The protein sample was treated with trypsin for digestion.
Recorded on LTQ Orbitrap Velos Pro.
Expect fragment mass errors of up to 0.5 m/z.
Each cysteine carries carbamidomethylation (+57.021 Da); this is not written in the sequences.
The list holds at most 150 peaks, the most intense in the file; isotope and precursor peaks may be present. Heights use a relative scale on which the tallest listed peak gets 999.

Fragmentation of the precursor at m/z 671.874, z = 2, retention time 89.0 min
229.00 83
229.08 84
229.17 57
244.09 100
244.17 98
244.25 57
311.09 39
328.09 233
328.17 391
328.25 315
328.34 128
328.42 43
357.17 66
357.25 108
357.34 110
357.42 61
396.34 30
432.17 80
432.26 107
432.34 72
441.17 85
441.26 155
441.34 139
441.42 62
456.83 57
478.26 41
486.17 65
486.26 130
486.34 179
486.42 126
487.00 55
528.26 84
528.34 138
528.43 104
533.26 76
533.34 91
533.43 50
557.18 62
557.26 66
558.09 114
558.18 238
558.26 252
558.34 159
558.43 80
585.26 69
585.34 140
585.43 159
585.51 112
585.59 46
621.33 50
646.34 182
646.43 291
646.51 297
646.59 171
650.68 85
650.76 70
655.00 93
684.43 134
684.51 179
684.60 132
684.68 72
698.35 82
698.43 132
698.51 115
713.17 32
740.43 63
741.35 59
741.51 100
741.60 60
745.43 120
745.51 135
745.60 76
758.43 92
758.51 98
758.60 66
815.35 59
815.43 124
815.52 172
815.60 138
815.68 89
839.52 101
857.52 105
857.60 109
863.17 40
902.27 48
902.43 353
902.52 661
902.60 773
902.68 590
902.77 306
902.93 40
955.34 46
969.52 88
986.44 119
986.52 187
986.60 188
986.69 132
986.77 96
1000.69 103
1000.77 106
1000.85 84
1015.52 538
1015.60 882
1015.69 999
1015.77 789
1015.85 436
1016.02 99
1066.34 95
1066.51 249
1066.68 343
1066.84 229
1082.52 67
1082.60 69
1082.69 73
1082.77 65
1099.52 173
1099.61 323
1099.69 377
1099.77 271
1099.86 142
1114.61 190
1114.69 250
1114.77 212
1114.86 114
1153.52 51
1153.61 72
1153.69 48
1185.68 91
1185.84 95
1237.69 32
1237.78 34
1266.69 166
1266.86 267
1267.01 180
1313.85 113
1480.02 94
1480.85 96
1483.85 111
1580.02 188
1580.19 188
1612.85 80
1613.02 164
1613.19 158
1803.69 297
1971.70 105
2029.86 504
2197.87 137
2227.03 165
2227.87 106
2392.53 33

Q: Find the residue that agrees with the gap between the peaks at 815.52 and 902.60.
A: A residue mass of 87.03, that of serine (S), matches the observed gap of 87.08.

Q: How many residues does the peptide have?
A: 12 residues long.

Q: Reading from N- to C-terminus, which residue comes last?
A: It is lysine (K).

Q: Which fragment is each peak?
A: [(244.09, "y2 +PK"), (357.34, "y3 +I"), (486.34, "y4 +E"), (585.43, "y5 +V"), (684.51, "y6 +V"), (815.52, "y7 +M"), (902.60, "y8 +S"), (1015.69, "y9 +I"), (1114.69, "y10 +V"), (558.26, "y10^2+"), (229.08, "b2 +NN"), (328.17, "b3 +V"), (441.26, "b4 +I"), (528.34, "b5 +S"), (758.51, "b7 +MV"), (857.60, "b8 +V"), (986.60, "b9 +E"), (1099.69, "b10 +I"), (311.09, "b3-17"), (740.43, "b7-18"), (741.51, "b7-17"), (839.52, "b8-18"), (969.52, "b9-17"), (1082.69, "b10-17")]

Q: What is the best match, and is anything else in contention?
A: NNVISMVVEIPK
Confidence in the match: high
Alternatives: none found

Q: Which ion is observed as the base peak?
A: What appears at m/z 1015.69 is y9, namely the last 9 residues (ISMVVEIPK), charge 1+.

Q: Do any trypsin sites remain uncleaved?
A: Zero.

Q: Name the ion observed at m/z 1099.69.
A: It is b10 at m/z 1099.69: the first 10 residues (NNVISMVVEI), charge 1+.